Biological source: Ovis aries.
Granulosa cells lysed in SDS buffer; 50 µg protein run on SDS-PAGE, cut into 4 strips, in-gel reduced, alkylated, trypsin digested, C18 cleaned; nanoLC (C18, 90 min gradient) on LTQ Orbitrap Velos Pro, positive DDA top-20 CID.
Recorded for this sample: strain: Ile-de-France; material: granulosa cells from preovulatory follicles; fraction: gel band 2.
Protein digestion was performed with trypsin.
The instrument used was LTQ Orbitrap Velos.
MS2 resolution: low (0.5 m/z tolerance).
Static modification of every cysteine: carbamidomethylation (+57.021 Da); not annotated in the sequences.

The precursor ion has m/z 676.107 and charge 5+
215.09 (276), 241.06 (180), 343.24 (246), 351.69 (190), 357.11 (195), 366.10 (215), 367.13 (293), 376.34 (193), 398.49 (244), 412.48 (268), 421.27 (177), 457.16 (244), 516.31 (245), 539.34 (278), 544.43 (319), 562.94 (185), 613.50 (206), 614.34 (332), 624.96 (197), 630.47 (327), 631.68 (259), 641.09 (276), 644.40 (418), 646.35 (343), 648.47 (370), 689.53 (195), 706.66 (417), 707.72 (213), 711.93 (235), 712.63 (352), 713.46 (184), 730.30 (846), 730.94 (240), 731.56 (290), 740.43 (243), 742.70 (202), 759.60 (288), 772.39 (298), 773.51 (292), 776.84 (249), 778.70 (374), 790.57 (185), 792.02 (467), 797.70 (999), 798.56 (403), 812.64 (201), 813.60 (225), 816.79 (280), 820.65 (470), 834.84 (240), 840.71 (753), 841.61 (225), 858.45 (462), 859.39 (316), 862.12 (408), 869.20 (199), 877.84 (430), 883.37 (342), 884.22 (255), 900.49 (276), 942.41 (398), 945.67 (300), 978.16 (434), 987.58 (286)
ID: VDKNSWQEGDTYACVVM(ox)HEALHNHYTQK
Conf.: 99%
Modifications: oxidation on M17
Precursor neutral mass: 3375.499 Da
Peak annotations: y3 376.34 | y4 539.34 | y6 790.57 | y11^2 689.53 | y13^2 812.64 | y14^2 862.12 | y15^2 942.41 | y17^3 706.66 | y19^3 778.70 | y20^3 797.70 | y21^3 840.71 | y22^3 883.37 | b2 215.09 | b3 343.24 | b4 457.16 | b5 544.43 | b6 730.30 | b7 858.45 | b8 987.58 | b12^2 712.63 | b15^2 877.84 | a5 516.31 | b7 iso1 859.39